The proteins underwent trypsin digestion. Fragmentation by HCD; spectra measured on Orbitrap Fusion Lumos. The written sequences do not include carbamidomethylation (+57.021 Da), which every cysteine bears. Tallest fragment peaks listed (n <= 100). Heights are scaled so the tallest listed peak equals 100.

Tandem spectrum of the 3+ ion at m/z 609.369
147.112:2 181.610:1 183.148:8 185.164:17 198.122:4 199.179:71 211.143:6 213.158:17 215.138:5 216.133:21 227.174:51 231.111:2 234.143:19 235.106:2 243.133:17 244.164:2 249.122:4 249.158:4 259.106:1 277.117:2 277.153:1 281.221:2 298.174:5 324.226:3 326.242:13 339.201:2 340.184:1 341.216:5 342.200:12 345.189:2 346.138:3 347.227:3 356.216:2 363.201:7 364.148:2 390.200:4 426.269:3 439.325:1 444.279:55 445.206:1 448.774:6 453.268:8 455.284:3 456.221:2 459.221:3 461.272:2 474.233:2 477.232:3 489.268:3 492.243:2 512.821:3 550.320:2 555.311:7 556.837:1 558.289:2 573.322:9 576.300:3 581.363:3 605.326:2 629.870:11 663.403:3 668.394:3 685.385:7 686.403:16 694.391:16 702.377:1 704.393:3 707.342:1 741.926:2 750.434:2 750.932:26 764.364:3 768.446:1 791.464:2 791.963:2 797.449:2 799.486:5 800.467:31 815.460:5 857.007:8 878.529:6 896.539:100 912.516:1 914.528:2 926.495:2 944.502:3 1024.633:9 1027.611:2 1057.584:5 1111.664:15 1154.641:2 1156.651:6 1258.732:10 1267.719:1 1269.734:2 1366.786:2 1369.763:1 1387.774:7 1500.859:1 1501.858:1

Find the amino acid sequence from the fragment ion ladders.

Precursor (3+) at m/z 609.369: neutral mass 1825.085 Da.

y ladder from the C-terminus, baseline water + proton = 19.018:
y1 147.112: +128.094 = K
y2 234.143: +87.031 = S
y3 347.227: +113.084 = L/I
y4 444.279: +97.052 = P
y5 573.322: +129.043 = E
y6 686.403: +113.081 = L/I
y7 799.486: +113.083 = L/I
y8 896.539: +97.053 = P
y9 1024.633: +128.094 = K
y10 1111.664: +87.031 = S
y11 1258.732: +147.068 = F
y12 1387.774: +129.042 = E
y13 1500.859: +113.085 = L/I
Last y ion to MH+: 325.23 = a stretch of undetermined residues

For the b series, read from the N-terminus and start from a proton (1.007):
b2 227.174: +226.167 = perhaps L/I + L/I
b3 326.242: +99.068 = V
b4 439.325: +113.083 = L/I
b 1027.611: +588.286 = a stretch of undetermined residues

The steps fix [gap 226.167]VLEFSKPLLEPLSK, where a mass stands for residues that they leave open. I and L are not distinguished.

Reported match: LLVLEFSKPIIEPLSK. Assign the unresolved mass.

226.167 = LL (calculated 226.168)
Its calculated mass is 1825.096 Da, and the precursor gives 1825.085.

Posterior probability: 99%
Matched peaks:
m/z 147.112: y1+
m/z 183.148: internal-PI-CO
m/z 185.164: internal-LV-CO
m/z 199.179: a2+
m/z 211.143: internal-PI
m/z 213.158: internal-LV
m/z 215.138: internal-LE-CO
m/z 216.133: y2-H2O+
m/z 227.174: b2+
m/z 234.143: y2+
m/z 235.106: internal-FS
m/z 243.133: internal-LE
m/z 249.122: internal-EF-CO
m/z 259.106: internal-EF-H2O
m/z 277.117: internal-EF
m/z 298.174: internal-PLS
m/z 324.226: internal-PII
m/z 326.242: b3+
m/z 340.184: internal-IEP
m/z 342.200: internal-VLE
m/z 345.189: internal-FSK-H2O
m/z 346.138: internal-EFS-H2O
m/z 347.227: y3+
m/z 356.216: internal-IIE
m/z 363.201: internal-FSK
m/z 364.148: internal-EFS
m/z 390.200: internal-LEF
m/z 426.269: y4-H2O+
m/z 439.325: b4+
m/z 444.279: y4+
m/z 448.774: y8++
m/z 453.268: internal-PIIE
m/z 455.284: internal-LVLE
m/z 477.232: internal-LEFS
m/z 489.268: internal-VLEF
m/z 492.243: internal-EFSK
m/z 512.821: y9++
m/z 550.320: internal-PIIEP
m/z 555.311: y5-H2O+
m/z 573.322: y5+
m/z 629.870: y11++
m/z 663.403: internal-PIIEPL
m/z 668.394: y6-H2O+
m/z 685.385: y12-H2O++
m/z 686.403: y6+
m/z 694.391: y12++
m/z 741.926: y13-H2O++
m/z 750.932: y13++
m/z 791.464: y14-H2O++
m/z 791.963: y14-H2O++ M+1
m/z 799.486: y7+
m/z 800.467: y14++
m/z 857.007: y15++
m/z 878.529: y8-H2O+
m/z 896.539: y8+
m/z 1024.633: y9+
m/z 1027.611: b9+
m/z 1111.664: y10+
m/z 1258.732: y11+
m/z 1369.763: y12-H2O+
m/z 1387.774: y12+
m/z 1500.859: y13+
m/z 1501.858: y13+ M+1